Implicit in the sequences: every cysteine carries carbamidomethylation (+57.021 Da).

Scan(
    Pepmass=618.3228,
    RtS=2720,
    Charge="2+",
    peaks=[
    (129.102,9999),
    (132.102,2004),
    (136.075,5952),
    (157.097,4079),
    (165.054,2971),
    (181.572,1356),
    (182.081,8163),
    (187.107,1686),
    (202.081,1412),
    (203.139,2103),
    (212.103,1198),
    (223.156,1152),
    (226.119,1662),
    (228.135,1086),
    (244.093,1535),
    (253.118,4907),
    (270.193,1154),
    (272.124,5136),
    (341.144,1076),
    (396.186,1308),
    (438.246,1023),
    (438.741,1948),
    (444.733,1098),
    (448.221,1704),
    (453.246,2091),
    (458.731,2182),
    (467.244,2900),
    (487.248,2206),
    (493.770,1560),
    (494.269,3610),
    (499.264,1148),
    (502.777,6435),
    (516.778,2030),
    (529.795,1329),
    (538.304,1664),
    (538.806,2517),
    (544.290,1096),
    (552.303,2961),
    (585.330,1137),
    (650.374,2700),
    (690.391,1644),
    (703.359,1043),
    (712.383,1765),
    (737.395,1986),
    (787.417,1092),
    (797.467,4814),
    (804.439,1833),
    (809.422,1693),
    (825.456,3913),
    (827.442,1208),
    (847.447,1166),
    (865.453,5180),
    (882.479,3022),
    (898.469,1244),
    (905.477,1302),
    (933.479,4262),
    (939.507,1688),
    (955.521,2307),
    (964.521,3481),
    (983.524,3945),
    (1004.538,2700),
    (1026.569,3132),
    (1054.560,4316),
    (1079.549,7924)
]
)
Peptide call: GVDVQRGIGTAY
Probability: 0.99
Lower-ranked matches: none found
Modifications: none; Monoisotopic mass: 1234.6306 Da; Intensity explained: 49%; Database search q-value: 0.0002
Annotation: 129.102 (a2); 182.081 (y1); 1079.549 (y10); 136.075 (Imm-Y); 865.453 (y8); 272.124 (b3); 253.118 (y2); 797.467 (a8); 1054.560 (b11); 157.097 (b2); 983.524 (b10); 825.456 (b8); 964.521 (y9); 1026.569 (a11); 882.479 (b9); 737.395 (y7); 847.447 (y8-18); 499.264 (internal-DVQR); 228.135 (internal-VQ)

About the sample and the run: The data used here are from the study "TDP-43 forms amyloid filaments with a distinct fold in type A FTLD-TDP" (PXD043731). The sample analysed here came from Homo sapiens. The proteins were cleaved with chymotrypsin. Instrument used: Orbitrap Eclipse. Fragmentation used: HCD.